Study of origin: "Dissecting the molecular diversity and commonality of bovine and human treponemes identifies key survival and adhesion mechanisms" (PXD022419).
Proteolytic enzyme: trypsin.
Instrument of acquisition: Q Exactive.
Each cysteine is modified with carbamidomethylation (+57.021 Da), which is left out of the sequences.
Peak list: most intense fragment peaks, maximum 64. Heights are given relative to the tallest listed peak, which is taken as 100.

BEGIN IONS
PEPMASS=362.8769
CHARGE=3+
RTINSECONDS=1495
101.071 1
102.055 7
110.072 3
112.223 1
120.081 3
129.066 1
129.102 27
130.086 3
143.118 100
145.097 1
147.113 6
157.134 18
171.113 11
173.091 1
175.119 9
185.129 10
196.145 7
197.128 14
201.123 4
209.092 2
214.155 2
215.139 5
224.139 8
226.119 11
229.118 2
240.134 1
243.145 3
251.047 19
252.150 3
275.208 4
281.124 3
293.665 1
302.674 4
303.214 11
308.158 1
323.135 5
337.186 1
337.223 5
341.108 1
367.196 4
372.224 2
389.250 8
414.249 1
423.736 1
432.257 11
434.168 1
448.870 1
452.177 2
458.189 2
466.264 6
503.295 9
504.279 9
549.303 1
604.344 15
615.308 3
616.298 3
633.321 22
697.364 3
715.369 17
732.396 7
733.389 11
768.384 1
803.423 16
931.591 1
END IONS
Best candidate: GIIAVEDNKK [confident, 99%]
Calculated monoisotopic mass: 1085.6081 Da
Mass error: +0.7 ppm
Intensity explained: 60%
Cleavages seen: 8 of 9
From protein: Ion-translocating oxidoreductase complex subunit C (nqrA, S6A3L1)
Order not fixed by the main ion series: G1-I2
Peak labels:
143.118: a2
129.102: y1-H2O
633.321: y5
157.134: int. IA-CO
715.369: y6-NH3
803.423: y7
171.113: b2
185.129: int. IA
504.279: y4
389.250: y3
732.396: y6
102.055: E immonium
147.113: y1
337.223: b4-H2O
201.123: int. VE-CO
275.208: y2
130.086: y1-NH3
243.145: int. NK
615.308: y5-H2O
616.298: y5-NH3
229.118: int. VE
372.224: y3-NH3
458.189: int. VEDN
308.158: y5-H2O++